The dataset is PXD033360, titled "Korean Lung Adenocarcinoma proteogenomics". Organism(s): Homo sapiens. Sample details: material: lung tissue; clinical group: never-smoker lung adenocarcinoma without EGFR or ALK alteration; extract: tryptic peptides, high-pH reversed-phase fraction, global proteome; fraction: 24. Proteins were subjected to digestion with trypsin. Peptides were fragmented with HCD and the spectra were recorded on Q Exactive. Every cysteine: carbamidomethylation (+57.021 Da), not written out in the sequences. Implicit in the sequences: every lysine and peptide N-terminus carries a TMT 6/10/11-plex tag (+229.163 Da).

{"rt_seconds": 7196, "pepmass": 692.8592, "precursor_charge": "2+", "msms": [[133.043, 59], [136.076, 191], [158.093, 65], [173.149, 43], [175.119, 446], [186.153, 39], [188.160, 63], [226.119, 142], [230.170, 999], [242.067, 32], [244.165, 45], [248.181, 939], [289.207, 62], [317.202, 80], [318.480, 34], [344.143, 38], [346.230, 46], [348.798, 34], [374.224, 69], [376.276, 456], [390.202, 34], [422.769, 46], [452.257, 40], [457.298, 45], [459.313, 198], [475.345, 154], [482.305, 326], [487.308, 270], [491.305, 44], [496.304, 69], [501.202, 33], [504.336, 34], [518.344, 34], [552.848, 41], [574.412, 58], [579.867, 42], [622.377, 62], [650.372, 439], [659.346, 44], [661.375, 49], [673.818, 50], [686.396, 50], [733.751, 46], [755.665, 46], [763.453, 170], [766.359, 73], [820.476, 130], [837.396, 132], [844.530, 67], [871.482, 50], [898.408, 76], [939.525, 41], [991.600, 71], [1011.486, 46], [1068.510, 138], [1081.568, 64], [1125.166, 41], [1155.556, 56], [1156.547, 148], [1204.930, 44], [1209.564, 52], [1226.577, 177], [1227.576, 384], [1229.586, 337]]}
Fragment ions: 133.043 = immonium C(cam) | 136.076 = immonium Y | 158.093 = y1-NH3 | 175.119 = y1 | 230.170 = tag ion | 289.207 = a1 | 317.202 = b1 | 346.230 = a2 | 374.224 = b2 | 459.313 = a3 | 487.308 = b3 | 622.377 = a4 | 650.372 = b4 | 763.453 = b5 | 820.476 = b6 | 898.408 = y7 | 1011.486 = y8 | 1068.510 = y9
Best candidate: SGLYLGTCER
Certainty: confident
Molecular formula: C56[13C]4H98N15[15N]O19S
From protein: Basement membrane-specific heparan sulfate proteoglycan core protein (HSPG2, P98160)
Neutral mass: 1383.704 Da